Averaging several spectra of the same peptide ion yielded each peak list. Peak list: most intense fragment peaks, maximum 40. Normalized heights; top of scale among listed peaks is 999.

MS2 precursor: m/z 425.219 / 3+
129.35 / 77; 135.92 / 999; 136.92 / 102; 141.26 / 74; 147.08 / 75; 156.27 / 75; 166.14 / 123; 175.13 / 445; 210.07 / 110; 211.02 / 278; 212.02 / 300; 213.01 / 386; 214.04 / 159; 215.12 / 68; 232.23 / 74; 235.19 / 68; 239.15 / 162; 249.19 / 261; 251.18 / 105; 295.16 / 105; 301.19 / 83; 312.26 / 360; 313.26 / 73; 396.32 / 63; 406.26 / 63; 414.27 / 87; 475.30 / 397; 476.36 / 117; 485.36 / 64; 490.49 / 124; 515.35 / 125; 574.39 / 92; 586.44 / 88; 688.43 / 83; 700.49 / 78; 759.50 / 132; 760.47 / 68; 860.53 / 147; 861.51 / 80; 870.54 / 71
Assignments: [(175.13, "y1"), (475.30, "y3"), (312.26, "y2"), (249.19, "a2"), (860.53, "y7"), (759.50, "y6"), (515.35, "b4"), (490.49, "y8-H2O++"), (476.36, "y3 isotope"), (295.16, "y2-NH3"), (574.39, "y4"), (586.44, "b5"), (414.27, "b3"), (688.43, "y5"), (861.51, "y7 isotope"), (700.49, "b6"), (760.47, "y6 isotope"), (396.32, "b3-H2O")]
Proposed sequence: YIHTANVYHR
Probability: 99%
Mods: none
Molecular formula: C58H84N18O15
Theoretical neutral mass: 1272.6364 Da
Backbone bonds with an ion: 7 of 9

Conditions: The biological material was derived from Zea mays. The data were collected using HCD fragmentation. Fragment masses are of low resolution, good to about 0.5 m/z.